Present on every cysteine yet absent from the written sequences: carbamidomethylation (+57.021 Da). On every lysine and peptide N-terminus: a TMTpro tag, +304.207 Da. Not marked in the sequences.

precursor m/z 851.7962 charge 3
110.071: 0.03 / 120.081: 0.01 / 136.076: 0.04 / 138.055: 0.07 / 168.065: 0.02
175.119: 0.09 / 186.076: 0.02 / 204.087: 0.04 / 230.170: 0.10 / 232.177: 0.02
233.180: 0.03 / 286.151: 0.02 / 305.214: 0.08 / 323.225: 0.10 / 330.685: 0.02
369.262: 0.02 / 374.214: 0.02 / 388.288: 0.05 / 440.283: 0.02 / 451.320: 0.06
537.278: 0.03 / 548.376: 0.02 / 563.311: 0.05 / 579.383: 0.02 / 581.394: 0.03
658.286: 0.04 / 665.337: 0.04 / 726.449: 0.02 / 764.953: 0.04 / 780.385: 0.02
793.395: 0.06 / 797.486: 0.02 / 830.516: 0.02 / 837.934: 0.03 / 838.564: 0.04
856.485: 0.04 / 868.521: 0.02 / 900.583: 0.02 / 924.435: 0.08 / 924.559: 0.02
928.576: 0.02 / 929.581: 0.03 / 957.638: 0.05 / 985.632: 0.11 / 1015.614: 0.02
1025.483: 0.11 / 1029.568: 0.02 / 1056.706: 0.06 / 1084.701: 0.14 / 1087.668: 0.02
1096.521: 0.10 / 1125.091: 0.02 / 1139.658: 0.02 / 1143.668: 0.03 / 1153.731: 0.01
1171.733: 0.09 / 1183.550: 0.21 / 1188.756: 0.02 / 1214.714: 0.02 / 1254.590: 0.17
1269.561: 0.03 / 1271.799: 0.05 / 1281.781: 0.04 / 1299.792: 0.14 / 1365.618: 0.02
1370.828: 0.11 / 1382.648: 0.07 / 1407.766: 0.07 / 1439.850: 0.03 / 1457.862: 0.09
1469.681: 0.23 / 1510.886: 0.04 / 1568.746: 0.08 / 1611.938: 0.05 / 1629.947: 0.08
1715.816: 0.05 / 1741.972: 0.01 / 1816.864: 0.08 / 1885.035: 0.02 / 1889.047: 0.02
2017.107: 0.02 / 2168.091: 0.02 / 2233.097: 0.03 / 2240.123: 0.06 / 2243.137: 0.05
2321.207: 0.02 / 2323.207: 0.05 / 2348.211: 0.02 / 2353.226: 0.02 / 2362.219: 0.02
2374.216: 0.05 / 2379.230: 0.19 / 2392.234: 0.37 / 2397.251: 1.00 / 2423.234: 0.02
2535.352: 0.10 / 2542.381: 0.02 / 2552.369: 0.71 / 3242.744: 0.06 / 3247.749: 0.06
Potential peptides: {"KTFVSQASATMQQYAQR": 0.99}
Molecular formula: C99[13C]14H183N27[15N]4O33S | Theoretical neutral mass: 2552.3666 Da | Error: +0.1 ppm | Matched intensity: 41% | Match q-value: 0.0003 | Source protein: Oxidation resistance protein 1 (Oxr1, Q4V8B0) | Residues the ladder does not order: A15-Q16
Matched peaks:
120.081 → imm. F
136.076 → imm. Y
175.119 → y1
286.151 → y2-NH3
305.214 → intact tag
369.262 → b1(2+)
374.214 → y3
537.278 → y4
665.337 → y5
764.953 → b9(2+)
793.395 → y6
838.564 → b2
924.435 → y7
957.638 → a3
985.632 → b3
1025.483 → y8
1056.706 → a4
1084.701 → b4
1096.521 → y9
1153.731 → b5-H2O
1171.733 → b5
1183.550 → y10
1254.590 → y11
1271.799 → a6
1281.781 → b6-H2O
1299.792 → b6
1365.618 → y12-NH3
1370.828 → b7
1382.648 → y12
1439.850 → b8-H2O
1457.862 → b8
1469.681 → y13
1510.886 → b9-H2O
1568.746 → y14
1611.938 → b10-H2O
1629.947 → b10
1715.816 → y15
1816.864 → y16
1889.047 → b12
2017.107 → b13
2362.219 → b16-NH3

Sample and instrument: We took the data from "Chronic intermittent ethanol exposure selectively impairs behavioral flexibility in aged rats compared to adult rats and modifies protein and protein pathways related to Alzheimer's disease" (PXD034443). Derived from Rattus norvegicus. Conditions of this sample: material: hippocampus; time: young adult (8 weeks old at start); tmt mix: ethanol gavage and water gavage rats; fraction: 20. The protease used was trypsin. Instrument of acquisition: Q Exactive HF.